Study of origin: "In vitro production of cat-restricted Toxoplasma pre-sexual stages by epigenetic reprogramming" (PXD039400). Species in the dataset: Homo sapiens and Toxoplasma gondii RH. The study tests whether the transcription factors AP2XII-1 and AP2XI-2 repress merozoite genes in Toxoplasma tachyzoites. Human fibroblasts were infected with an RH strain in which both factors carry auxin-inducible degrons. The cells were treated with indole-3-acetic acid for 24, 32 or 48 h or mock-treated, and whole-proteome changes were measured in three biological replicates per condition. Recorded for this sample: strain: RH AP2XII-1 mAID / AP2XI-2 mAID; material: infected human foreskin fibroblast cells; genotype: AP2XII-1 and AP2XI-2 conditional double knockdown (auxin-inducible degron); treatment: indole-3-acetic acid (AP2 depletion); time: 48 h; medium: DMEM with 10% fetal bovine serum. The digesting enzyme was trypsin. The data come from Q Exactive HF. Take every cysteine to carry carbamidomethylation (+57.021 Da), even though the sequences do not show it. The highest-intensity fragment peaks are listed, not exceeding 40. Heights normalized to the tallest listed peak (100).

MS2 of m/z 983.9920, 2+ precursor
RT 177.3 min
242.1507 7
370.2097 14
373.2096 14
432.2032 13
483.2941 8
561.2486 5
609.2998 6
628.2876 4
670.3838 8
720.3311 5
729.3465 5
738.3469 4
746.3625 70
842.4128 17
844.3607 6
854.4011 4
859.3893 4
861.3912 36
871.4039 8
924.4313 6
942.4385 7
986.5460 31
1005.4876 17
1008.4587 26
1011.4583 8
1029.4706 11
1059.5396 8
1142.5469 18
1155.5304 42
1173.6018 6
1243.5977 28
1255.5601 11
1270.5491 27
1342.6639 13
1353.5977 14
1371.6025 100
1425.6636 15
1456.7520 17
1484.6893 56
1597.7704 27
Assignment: IQQLITDFFN[Deamidated]GKEPCR
Reliability: 0.99
Not ruled out: -
PTMs: deamidation on N10
Formula: C87H135N23O27S
Calculated monoisotopic mass: 1965.9618 Da
Explained intensity: 62%
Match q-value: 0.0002
Protein match: Heat shock protein 70, putative (BN1205_021100, A0A0F7V4M1)
Protein positions: 348-363
Species: Toxoplasma gondii
Stretches of unproven order: I1-Q2, G11-K12, P14-R16
Fragment annotation: 242.1507 b2, 370.2097 b3, 432.2032 y3, 483.2941 b4, 561.2486 y4, 746.3625 y6, 844.3607 y7-NH3, 861.3912 y7, 1008.4587 y8, 1155.5304 y9, 1270.5491 y10, 1353.5977 y11-H2O, 1371.6025 y11, 1484.6893 y12, 1597.7704 y13